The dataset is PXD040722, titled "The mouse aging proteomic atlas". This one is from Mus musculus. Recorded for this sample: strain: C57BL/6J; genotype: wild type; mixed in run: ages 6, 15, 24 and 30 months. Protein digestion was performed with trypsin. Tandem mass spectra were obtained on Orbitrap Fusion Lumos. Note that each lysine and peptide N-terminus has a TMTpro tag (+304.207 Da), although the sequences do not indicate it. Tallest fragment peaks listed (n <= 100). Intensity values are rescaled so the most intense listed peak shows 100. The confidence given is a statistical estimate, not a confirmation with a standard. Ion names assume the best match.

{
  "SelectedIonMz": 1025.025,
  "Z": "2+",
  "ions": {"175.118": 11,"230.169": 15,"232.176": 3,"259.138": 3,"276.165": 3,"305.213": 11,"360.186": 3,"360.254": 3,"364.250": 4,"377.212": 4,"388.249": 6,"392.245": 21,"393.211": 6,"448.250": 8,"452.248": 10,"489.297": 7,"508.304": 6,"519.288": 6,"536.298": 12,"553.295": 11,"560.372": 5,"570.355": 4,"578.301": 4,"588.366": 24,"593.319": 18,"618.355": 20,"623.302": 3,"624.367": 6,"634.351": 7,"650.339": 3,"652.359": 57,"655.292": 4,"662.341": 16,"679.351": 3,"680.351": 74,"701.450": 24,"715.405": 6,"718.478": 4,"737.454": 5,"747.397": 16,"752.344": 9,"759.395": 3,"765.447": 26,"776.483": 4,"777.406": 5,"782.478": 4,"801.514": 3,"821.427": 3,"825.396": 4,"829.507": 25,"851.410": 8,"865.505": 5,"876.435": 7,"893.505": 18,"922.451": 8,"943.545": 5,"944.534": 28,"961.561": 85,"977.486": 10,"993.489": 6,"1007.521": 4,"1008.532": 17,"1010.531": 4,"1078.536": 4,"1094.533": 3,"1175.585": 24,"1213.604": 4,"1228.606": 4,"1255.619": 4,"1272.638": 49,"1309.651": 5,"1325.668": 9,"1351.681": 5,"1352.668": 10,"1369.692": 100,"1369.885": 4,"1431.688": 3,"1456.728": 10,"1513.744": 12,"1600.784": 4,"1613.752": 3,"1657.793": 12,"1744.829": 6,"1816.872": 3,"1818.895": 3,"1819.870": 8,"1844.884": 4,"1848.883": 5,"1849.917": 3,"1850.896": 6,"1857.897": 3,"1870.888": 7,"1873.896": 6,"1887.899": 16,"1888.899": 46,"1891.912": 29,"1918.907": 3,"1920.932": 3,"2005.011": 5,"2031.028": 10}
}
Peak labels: 175.118 (y1 +R); 276.165 (y2 +T); 377.212 (y3 +T); 448.250 (y4 +A); 519.288 (y5 +A); 618.355 (y6 +V); 747.397 (y7 +E); 876.435 (y8 +E); 977.486 (y9 +T); 1078.536 (y10 +T); 1175.585 (y11 +P); 1272.638 (y12 +P); 1369.692 (y13 +P); 1456.728 (y14 +S); 1513.744 (y15 +G); 1600.784 (y16 +S); 1657.793 (y17 +G); 392.245 (b1 +S); 536.298 (b3 +GS); 593.319 (b4 +G); 680.351 (b5 +S); 777.406 (b6 +P); 1431.688 (b12); 259.138 (y2-NH3); 360.186 (y3-NH3); 1255.619 (y12-NH3); 1351.681 (y13-H2O); 1352.668 (y13-NH3); 662.341 (b5-H2O); 759.395 (b6-H2O); 364.250 (a1); 508.304 (a3); 652.359 (a5); 393.211 (internal-PPPT); 623.302 (internal-PPPTTE); 655.292 (internal-PPTTEE); 305.213 (whole tag)
Matches:
1. SGSGSPPPTTEEVAATTR, high
Molecular formula: C79[13C]7H142N22[15N]2O33
Theoretical neutral mass: 2048.0347 Da
Intensity explained: 48%
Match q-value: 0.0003
Species: Mus musculus